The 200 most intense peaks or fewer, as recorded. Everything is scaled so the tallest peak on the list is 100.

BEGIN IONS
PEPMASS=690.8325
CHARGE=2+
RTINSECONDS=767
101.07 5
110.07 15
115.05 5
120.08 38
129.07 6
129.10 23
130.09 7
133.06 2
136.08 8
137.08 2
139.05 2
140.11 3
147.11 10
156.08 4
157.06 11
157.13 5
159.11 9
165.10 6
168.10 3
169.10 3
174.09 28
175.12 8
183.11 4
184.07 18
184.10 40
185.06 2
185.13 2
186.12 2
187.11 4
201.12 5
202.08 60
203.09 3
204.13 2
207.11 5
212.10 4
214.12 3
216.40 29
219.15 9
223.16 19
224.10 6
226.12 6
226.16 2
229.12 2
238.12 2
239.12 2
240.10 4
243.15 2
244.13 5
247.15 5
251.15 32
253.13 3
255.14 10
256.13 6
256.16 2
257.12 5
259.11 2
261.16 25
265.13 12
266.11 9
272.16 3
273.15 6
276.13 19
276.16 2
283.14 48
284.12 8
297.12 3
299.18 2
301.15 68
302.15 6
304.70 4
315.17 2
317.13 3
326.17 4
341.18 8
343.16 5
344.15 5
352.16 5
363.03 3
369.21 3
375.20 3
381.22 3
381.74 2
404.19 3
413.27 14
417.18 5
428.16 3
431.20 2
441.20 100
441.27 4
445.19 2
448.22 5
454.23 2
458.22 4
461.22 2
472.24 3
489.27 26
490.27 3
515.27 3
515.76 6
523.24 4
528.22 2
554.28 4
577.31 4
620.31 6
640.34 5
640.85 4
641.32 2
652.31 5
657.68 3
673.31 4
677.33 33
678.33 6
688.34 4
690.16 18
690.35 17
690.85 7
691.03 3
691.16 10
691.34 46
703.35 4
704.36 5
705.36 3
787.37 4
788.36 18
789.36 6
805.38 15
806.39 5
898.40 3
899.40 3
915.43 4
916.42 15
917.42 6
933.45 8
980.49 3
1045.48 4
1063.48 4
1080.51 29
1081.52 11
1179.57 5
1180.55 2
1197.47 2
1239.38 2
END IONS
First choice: NSVFQQGMK(succ)NK
Probability correct: 99%
Mods: succinylation on K9
Theoretical neutral mass: 1379.6503 Da
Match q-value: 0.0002
Measured neutral mass: 1379.650 Da
Stretches of unproven order: N1-S2
Marked peaks: 101.07 [imm. Q], 120.08 [imm. F], 129.10 [y1-H2O], 130.09 [y1-NH3], 147.11 [y1], 159.11 [SV-CO internal], 169.10 [SV-H2O internal], 174.09 [a2], 184.07 [b2-H2O], 185.06 [b2-NH3], 187.11 [SV internal], 202.08 [b2], 203.09 [b2 M+1], 219.15 [VF-CO internal], 243.15 [y2-H2O], 244.13 [y2-NH3], 247.15 [VF internal], 257.12 [QQ internal], 261.16 [y2], 273.15 [a3], 276.13 [FQ internal], 283.14 [b3-H2O], 284.12 [b3-NH3], 301.15 [b3], 302.15 [b3 M+1], 317.13 [QGM internal], 343.16 [K(succ)N internal], 375.20 [VFQ internal], 404.19 [FQQ internal], 417.18 [GMK(succ) internal], 445.19 [QQGM internal], 448.22 [b4], 461.22 [FQQG internal], 472.24 [y3-NH3], 489.27 [y3], 490.27 [y3 M+1], 620.31 [y4], 677.33 [y5], 678.33 [y5 M+1], 788.36 [y6-NH3], 789.36 [y6-NH3 M+1], 805.38 [y6], 806.39 [y6 M+1], 916.42 [y7-NH3], 933.45 [y7], 1063.48 [y8-NH3], 1080.51 [y8], 1081.52 [y8 M+1]

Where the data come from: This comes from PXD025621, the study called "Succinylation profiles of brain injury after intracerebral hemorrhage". The origin of the sample is Mus musculus. Sample details: strain: C57BL/6; material: brain tissue; treatment: sham (saline injection); time: 3 days after surgery; extract: succinyllysine-enriched peptides. Proteins were subjected to digestion with trypsin. For these measurements the instrument was Q Exactive HF and fragmentation was done by HCD.